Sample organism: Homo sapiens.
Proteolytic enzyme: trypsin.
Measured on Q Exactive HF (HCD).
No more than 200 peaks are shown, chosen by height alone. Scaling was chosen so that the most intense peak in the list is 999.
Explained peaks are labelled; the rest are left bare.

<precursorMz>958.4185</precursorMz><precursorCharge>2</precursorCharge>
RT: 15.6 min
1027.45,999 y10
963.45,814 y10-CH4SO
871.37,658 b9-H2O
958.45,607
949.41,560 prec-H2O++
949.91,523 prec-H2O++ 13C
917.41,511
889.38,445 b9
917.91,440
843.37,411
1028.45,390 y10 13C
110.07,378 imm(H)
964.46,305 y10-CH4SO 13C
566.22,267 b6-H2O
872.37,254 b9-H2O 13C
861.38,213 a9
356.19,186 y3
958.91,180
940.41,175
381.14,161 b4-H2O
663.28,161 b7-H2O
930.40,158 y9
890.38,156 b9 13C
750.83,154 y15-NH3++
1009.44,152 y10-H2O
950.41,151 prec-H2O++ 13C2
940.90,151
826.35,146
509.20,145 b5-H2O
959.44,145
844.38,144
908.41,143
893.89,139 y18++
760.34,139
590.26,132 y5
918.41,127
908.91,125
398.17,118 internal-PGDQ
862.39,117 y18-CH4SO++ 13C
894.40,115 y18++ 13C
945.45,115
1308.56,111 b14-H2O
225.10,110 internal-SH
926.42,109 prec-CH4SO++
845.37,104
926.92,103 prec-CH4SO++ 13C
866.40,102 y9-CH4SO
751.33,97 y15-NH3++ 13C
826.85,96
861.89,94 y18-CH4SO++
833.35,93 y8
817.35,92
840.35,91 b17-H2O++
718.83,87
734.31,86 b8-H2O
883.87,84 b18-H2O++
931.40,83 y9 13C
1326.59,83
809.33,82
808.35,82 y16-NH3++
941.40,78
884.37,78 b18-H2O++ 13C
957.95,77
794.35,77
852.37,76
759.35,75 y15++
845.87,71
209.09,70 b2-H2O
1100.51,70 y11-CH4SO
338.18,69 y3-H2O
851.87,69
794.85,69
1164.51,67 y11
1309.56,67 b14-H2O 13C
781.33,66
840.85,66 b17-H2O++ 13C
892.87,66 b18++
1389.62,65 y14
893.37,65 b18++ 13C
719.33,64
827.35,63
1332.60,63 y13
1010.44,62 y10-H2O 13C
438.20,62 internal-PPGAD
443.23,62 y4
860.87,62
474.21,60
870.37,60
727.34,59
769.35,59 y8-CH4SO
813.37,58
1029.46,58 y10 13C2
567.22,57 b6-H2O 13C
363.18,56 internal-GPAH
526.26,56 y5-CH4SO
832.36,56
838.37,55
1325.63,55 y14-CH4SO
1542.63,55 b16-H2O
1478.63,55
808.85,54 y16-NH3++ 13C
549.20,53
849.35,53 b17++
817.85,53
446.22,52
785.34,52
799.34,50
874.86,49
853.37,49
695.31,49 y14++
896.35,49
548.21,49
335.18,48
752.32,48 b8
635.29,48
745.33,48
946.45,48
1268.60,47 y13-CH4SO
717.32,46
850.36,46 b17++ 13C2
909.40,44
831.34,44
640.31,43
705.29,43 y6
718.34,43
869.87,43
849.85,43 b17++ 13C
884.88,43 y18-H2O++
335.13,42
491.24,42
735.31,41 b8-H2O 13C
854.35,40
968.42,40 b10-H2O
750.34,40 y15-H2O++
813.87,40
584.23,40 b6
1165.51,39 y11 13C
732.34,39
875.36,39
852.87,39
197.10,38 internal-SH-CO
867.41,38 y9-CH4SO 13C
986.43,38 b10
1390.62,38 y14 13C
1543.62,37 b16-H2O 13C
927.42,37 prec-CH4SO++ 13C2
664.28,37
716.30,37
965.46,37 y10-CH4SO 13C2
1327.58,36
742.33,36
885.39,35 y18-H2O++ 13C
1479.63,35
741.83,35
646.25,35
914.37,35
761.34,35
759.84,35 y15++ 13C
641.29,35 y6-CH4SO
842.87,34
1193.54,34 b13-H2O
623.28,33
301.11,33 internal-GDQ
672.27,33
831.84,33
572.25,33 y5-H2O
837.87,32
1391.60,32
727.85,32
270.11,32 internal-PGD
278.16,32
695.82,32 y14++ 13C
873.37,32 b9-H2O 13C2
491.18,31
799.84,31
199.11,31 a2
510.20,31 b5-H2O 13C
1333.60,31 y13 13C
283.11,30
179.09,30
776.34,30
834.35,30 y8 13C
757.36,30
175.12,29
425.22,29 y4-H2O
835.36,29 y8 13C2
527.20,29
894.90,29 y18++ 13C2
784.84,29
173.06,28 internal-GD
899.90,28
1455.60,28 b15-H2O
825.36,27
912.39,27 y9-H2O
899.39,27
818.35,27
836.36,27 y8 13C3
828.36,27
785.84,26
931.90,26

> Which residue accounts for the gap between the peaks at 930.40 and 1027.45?
It works out to 97.05, which fits proline (P) (residue mass 97.05).

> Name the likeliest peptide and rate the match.
EPGDQGPAHPPGADM(+15.99)SHSL
ID confidence: 99%

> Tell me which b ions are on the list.
b6, b8, b9, b10, b17 and b18.

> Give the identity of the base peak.
At m/z 1027.45: y10, corresponding to the last 10 residues (PPGADMSHSL), charge 1+.